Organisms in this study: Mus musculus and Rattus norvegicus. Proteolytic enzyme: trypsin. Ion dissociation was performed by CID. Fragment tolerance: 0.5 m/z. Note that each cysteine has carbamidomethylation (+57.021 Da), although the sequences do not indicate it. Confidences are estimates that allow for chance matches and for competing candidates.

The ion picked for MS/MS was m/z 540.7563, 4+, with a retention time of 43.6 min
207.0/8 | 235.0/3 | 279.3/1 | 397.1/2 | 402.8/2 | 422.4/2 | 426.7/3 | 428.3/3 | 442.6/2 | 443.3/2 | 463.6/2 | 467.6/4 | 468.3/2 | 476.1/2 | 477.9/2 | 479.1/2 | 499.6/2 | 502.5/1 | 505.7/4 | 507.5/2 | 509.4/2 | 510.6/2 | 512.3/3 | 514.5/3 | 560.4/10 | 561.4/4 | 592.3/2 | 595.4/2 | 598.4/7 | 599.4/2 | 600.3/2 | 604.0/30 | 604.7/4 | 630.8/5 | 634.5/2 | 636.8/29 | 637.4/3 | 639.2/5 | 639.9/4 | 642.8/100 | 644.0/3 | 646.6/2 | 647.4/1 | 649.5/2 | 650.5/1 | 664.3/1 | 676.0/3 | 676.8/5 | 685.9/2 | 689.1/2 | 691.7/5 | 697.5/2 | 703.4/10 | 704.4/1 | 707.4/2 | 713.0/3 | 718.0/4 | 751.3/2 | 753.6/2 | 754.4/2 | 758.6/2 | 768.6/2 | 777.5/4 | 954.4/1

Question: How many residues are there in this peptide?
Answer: 18 amino acid residues.

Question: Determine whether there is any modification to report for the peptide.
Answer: No modification to report.

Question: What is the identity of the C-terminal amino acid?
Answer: Arginine (R)

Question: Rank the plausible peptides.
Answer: SFDEKEFASGQTFEERPR
Chance of being right: 0.99
Other candidates: n/a

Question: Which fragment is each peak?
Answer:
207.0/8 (?) | 235.0/3 (b(2)) | 279.3/1 (?) | 397.1/2 (?) | 402.8/2 (?) | 422.4/2 (?) | 426.7/3 (?) | 428.3/3 (y(3)) | 442.6/2 (?) | 443.3/2 (?) | 463.6/2 (?) | 467.6/4 (?) | 468.3/2 (?) | 476.1/2 (?) | 477.9/2 (?) | 479.1/2 (b(4)) | 499.6/2 (?) | 502.5/1 (?) | 505.7/4 (?) | 507.5/2 (?) | 509.4/2 (?) | 510.6/2 (?) | 512.3/3 (?) | 514.5/3 (?) | 560.4/10 (y(9)^2+) | 561.4/4 (?) | 592.3/2 (?) | 595.4/2 (?) | 598.4/7 (?) | 599.4/2 (?) | 600.3/2 (?) | 604.0/30 (y(10)^2+) | 604.7/4 (?) | 630.8/5 (?) | 634.5/2 (?) | 636.8/29 (y(16)-H2O^3+) | 637.4/3 (?) | 639.2/5 (?) | 639.9/4 (?) | 642.8/100 (y(16)^3+) | 644.0/3 (?) | 646.6/2 (?) | 647.4/1 (?) | 649.5/2 (?) | 650.5/1 (?) | 664.3/1 (?) | 676.0/3 (?) | 676.8/5 (?) | 685.9/2 (?) | 689.1/2 (?) | 691.7/5 (?) | 697.5/2 (?) | 703.4/10 (?) | 704.4/1 (?) | 707.4/2 (?) | 713.0/3 (y(12)^2+) | 718.0/4 (?) | 751.3/2 (?) | 753.6/2 (?) | 754.4/2 (?) | 758.6/2 (?) | 768.6/2 (?) | 777.5/4 (y(13)^2+) | 954.4/1 (?)

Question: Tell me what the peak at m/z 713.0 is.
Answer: The peak at m/z 713.0 is y(12)^2+: the last 12 residues (FASGQTFEERPR), charge 2+.

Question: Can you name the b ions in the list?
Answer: b2 and b4.